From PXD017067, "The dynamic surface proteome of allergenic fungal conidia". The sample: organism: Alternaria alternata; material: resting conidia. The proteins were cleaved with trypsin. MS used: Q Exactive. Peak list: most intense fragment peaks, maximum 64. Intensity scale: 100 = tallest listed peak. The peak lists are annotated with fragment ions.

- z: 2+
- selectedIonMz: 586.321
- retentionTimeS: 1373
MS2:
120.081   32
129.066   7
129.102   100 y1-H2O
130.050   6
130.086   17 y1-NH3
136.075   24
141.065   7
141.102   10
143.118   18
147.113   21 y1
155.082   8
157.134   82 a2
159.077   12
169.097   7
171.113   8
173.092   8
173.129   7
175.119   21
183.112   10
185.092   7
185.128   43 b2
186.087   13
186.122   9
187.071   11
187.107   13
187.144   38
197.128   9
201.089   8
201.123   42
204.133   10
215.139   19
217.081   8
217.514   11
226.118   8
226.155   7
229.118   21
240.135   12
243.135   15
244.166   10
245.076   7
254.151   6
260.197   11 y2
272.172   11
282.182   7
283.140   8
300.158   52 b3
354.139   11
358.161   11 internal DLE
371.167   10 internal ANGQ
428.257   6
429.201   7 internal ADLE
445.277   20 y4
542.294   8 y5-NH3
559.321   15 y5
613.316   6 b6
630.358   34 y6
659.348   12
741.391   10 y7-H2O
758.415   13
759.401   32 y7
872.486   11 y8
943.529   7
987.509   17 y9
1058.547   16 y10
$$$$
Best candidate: LADLEANGQIK
Confidence: secure, 99%
Calculated mass: 1170.6245 Da; Order not shown by the fragments: G8-Q9